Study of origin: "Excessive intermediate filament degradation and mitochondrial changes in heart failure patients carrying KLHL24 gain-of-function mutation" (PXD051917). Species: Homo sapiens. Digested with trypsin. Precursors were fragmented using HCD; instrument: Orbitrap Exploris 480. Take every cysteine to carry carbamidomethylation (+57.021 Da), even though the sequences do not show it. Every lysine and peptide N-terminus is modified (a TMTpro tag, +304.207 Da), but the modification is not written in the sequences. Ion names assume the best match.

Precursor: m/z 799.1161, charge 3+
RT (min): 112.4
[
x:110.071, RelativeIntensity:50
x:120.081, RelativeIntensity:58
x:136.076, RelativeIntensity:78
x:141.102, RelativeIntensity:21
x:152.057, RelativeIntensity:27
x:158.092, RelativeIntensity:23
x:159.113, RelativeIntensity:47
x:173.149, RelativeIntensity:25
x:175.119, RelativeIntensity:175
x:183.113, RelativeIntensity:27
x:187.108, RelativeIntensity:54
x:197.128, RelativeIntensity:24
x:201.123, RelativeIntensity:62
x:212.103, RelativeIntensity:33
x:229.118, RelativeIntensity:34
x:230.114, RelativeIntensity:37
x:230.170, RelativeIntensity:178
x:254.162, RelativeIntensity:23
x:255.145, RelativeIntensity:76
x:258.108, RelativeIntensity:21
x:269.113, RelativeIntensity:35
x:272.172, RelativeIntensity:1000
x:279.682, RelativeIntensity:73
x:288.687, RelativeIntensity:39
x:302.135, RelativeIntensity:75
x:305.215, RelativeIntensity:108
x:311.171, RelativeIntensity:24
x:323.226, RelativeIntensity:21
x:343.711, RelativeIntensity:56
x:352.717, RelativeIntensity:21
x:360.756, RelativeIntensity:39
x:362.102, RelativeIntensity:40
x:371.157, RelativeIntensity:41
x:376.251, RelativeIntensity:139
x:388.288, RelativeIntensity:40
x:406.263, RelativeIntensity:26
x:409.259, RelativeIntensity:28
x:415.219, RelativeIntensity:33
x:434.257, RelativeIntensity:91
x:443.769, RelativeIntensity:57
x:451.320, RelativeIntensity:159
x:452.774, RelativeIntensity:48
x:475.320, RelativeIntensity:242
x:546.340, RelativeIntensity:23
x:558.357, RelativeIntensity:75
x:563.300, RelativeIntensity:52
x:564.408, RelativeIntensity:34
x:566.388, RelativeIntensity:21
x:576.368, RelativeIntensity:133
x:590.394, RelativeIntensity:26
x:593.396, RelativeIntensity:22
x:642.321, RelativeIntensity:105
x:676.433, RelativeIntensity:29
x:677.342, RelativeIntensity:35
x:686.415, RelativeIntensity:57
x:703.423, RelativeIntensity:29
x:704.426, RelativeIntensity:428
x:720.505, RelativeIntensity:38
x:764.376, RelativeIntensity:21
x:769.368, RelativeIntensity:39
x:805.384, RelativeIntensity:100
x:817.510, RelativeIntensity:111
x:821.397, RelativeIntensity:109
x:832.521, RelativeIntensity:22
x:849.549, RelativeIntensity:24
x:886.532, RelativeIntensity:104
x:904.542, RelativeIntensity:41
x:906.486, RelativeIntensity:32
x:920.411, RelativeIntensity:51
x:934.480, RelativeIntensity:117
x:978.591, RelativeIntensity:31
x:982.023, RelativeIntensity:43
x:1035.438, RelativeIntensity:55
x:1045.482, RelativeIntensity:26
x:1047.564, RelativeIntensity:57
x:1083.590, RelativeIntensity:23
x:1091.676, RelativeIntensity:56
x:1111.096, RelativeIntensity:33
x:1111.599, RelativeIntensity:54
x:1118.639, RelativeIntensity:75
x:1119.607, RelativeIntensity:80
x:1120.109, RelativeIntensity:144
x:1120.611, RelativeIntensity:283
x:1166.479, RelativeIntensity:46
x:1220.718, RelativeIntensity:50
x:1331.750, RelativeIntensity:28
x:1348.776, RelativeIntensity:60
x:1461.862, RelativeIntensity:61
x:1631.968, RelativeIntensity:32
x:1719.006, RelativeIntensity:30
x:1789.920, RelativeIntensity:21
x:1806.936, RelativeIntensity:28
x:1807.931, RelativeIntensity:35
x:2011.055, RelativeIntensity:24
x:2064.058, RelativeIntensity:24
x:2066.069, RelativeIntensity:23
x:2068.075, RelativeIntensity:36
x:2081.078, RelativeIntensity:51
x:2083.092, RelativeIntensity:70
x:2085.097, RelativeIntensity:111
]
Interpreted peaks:
  305.215 intact tag
  360.756 y3^2
  406.263 a1
  434.257 b1
  451.320 y1
  546.340 y6^2
  563.300 b2
  590.394 y2-17
  677.342 b3
  720.505 y3
  764.376 b4
  821.397 b5
  832.521 y4-17
  849.549 y4
  906.486 a6
  934.480 b6
  978.591 y5
  1047.564 b7
  1091.676 y6
  1220.718 y7
  1331.750 y8-17
  1348.776 y8
  1461.862 y9
  1631.968 y11
  1719.006 y12
Candidate peptides: {"EENSGLLQELEELRK": "99%"}
Elemental formula: C91[13C]14H177N23[15N]4O35 | Calculated monoisotopic mass: 2394.3251 Da | Mass error: +0.6 ppm | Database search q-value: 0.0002 | Protein: CAP-Gly domain-containing linker protein 1 (CLIP1, P30622) | Position in protein: 1063-1077 | Protein's organism: Homo sapiens | Neutral mass: 2394.326 Da
Likely co-fragmented peptide: AVTQISVDLMDDYPASDPR (3+), giving y1 175.119, y2 272.172, b2 475.320, b3 576.368, y6 642.321, b4 704.426, y7 805.384, b5 817.510, b6 904.542, y8 920.411, y9 1035.438, b8 1118.639, y10 1166.479